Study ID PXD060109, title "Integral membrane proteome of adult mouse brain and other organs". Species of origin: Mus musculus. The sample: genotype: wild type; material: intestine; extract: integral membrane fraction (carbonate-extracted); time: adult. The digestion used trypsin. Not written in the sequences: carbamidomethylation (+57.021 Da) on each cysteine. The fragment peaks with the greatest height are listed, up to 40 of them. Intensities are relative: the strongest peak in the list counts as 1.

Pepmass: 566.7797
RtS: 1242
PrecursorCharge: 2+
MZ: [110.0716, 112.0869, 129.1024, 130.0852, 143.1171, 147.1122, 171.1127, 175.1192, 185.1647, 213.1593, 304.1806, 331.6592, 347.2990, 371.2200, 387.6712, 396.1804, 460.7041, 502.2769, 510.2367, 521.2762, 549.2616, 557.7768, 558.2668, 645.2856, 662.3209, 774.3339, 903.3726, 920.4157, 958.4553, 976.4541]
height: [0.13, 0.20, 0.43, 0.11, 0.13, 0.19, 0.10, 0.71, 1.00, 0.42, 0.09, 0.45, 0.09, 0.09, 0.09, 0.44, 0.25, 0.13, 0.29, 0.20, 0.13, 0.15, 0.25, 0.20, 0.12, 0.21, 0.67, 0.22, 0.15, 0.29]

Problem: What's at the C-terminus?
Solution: R = arginine.

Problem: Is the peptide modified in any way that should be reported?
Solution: No, there is none to report.

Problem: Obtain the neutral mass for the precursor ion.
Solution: Evaluating 2 × (m/z − 1.00728) gives 1131.545 Da.

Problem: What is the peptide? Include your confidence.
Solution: LVEECNGRR [99%]

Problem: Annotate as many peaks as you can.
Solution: 175.12 y1+; 502.28 y4+; 662.32 y5+; 331.66 y5++; 396.18 y6++; 920.42 y7+; 460.70 y7++; 510.24 y8++; 213.16 b2+; 958.46 b8+; 371.22 y3-NH3+; 645.29 y5-NH3+; 774.33 y6-NH3+; 387.67 y6-NH3++; 903.37 y7-NH3+; 185.16 a2+; 557.78 parent-H2O++; 558.27 parent-NH3++; 112.09 Imm-R-NH3

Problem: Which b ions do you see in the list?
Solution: b2 and b8.

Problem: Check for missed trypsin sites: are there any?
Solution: 1 left uncut: after R8.

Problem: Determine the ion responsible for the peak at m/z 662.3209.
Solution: Peak at m/z 662.3209, assigned y5+: the last 5 residues (CNGRR), charge 1+.